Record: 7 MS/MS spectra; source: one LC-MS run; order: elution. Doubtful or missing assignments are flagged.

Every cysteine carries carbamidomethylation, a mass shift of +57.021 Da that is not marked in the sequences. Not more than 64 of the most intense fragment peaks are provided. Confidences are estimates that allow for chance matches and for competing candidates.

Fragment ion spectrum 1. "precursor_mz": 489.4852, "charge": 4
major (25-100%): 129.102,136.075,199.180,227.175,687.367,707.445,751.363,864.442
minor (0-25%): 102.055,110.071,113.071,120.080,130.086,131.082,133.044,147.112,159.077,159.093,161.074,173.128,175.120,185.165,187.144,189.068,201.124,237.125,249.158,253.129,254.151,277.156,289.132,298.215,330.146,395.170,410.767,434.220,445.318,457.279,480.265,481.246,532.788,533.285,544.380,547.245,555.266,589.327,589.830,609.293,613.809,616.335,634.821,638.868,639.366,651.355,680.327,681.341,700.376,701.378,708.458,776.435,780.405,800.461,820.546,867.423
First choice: no reliable match

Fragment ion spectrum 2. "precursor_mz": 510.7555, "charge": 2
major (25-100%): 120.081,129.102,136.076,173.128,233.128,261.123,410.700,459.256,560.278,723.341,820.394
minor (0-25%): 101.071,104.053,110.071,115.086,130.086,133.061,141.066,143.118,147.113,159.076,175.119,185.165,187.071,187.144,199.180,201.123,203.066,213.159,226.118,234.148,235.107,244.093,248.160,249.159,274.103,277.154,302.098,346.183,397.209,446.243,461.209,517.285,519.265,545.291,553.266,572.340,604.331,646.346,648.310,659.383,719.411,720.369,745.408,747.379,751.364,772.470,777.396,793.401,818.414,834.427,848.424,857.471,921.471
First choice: SLPYVDGNR (confidence 90%)
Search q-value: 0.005
Fragment annotation: 136.076 is immonium Y | 173.128 is a2 | 175.119 is y1 | 201.123 is b2 | 233.128 is int. PY-CO | 261.123 is int. PY | 346.183 is y3 | 410.700 is y7 2+ | 461.209 is y4 | 560.278 is y5 | 723.341 is y6 | 820.394 is y7

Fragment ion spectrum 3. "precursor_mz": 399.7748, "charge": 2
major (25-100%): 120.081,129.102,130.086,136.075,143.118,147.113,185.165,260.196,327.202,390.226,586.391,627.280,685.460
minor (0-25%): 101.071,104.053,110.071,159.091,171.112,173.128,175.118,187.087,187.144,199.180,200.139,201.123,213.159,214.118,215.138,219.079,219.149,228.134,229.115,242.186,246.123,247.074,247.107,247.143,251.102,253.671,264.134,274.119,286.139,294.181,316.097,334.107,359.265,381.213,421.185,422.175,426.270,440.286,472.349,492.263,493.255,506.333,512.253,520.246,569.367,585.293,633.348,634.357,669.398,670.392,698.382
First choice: IVNIVIK (confidence 95%)
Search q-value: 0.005
Fragment annotation: 129.102 is y1-H2O | 130.086 is y1-NH3 | 147.113 is y1 | 185.165 is a2 | 213.159 is b2 | 242.186 is y2-H2O | 260.196 is y2 | 327.202 is b3 | 359.265 is y3 | 426.270 is int. VNIV | 440.286 is b4 | 472.349 is y4 | 569.367 is y5-NH3 | 586.391 is y5 | 685.460 is y6
Likely co-fragmented peptide: GLDMSFK [z=2] - 171.112 is b2 | 286.139 is b3 | 294.181 is y2 | 381.213 is y3 | 512.253 is y4 | 627.280 is y5

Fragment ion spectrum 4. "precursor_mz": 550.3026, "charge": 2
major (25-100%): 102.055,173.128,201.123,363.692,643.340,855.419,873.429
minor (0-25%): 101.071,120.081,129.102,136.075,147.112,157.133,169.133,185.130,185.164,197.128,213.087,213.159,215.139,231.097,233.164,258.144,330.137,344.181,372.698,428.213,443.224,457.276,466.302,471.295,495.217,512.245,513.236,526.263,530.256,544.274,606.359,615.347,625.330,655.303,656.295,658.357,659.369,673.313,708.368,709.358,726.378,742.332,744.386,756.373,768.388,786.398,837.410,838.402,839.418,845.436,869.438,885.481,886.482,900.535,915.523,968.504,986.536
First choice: not identified

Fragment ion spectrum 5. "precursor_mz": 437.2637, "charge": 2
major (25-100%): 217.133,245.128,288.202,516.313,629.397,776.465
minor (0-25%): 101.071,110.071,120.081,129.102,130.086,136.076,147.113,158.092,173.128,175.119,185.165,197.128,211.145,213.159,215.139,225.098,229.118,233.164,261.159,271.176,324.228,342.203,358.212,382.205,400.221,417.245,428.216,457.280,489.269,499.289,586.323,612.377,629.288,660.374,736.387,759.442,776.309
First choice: LMLVELR (confidence 90%)
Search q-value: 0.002
Fragment annotation: 158.092 is y1-NH3 | 175.119 is y1 | 185.165 is int. LV-CO | 213.159 is int. LV | 229.118 is int. VE | 245.128 is b2 | 271.176 is y2-NH3 | 288.202 is y2 | 342.203 is int. LVE | 358.212 is b3 | 400.221 is y3-NH3 | 417.245 is y3 | 457.280 is b4 | 499.289 is y4-NH3 | 516.313 is y4 | 586.323 is b5 | 629.397 is y5

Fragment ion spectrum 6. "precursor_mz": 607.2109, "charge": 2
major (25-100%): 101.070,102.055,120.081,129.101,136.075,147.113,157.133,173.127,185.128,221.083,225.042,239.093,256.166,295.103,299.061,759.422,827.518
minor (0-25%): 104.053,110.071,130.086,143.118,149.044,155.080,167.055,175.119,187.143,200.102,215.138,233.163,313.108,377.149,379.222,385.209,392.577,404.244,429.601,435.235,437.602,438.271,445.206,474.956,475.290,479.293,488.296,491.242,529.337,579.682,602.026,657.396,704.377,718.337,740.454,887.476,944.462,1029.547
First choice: unidentified

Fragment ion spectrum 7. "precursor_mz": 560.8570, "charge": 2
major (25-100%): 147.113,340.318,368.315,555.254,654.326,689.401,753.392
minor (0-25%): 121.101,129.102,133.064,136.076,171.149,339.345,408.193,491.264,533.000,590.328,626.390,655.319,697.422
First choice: unidentified

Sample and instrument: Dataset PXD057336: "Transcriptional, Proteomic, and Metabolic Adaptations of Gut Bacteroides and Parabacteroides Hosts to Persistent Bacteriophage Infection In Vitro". The study asks how gut Bacteroides and Parabacteroides hosts adapt to persistent phage infection (crAss-like and other phages), allowing phage and host to coexist. Four phage-host pairs were serially co-cultured with phage, or without phage as controls, for 5 days in FAB medium, with 4 biological replicates each. Cell pellets and culture supernatants were collected at mid-log phase on day 5 for proteomics. Digestion of the proteins employed trypsin. For these measurements the instrument was Orbitrap Exploris 480 and fragmentation was done by HCD.